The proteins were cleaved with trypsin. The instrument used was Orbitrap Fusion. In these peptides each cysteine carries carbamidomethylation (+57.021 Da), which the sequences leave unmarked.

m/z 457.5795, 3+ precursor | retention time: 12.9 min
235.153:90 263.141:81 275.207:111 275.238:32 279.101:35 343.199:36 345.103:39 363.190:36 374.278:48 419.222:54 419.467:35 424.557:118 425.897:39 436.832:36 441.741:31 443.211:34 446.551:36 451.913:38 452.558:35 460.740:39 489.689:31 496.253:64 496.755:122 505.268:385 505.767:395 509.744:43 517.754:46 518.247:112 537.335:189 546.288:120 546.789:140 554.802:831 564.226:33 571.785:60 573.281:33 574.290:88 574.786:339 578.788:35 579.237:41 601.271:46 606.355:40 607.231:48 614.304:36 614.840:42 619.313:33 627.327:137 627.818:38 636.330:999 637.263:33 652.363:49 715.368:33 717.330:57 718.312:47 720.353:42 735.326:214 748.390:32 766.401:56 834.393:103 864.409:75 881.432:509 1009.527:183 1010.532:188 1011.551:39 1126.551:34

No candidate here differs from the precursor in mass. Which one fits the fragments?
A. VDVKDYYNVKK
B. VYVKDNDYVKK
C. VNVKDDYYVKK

Choice B, VYVKDNDYVKK.

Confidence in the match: firm
Fragment ions: 263.141: b2, 275.207: y2, 343.199: VKD internal, 345.103: DND internal, 374.278: y3, 424.557: y10 3+, 496.755: y8-NH3 2+, 505.268: y8 2+, 505.767: y8 2+ 13C, 537.335: y4, 546.288: y9-NH3 2+, 546.789: y9-NH3 2+ 13C, 554.802: y9 2+, 627.327: y10-H2O 2+, 627.818: y10-NH3 2+, 636.330: y10 2+, 652.363: y5, 748.390: y6-H2O, 766.401: y6, 834.393: b7, 864.409: y7-NH3, 881.432: y7, 1009.527: y8, 1010.532: y8 13C